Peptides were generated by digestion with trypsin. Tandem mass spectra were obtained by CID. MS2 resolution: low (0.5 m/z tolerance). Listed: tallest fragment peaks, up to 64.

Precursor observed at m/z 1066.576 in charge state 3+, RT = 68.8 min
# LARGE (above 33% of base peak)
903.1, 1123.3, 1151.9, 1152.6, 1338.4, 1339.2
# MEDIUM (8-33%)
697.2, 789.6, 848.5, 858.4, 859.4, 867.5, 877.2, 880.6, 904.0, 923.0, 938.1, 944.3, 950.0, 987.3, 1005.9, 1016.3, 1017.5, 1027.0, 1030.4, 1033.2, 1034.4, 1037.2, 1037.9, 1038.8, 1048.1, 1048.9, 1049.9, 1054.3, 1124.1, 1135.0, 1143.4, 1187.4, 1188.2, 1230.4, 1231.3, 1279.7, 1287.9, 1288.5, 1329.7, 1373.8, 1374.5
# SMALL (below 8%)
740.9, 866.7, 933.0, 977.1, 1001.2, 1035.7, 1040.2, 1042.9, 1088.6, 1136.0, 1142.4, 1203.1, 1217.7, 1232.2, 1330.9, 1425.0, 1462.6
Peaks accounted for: 1217.7 y12; 1037.2 y20^2+; 1123.3 y22^2+; 1151.9 y23^2+; 1187.4 y24^2+; 1287.9 y26^2+; 1338.4 y27^2+; 1373.8 y28^2+; 950.0 y29^3+; 867.5 a9
Sequence: YSVTATNSAGTATENLSVIVLEKPGPPVGPVK at M+1 (fair, 80%)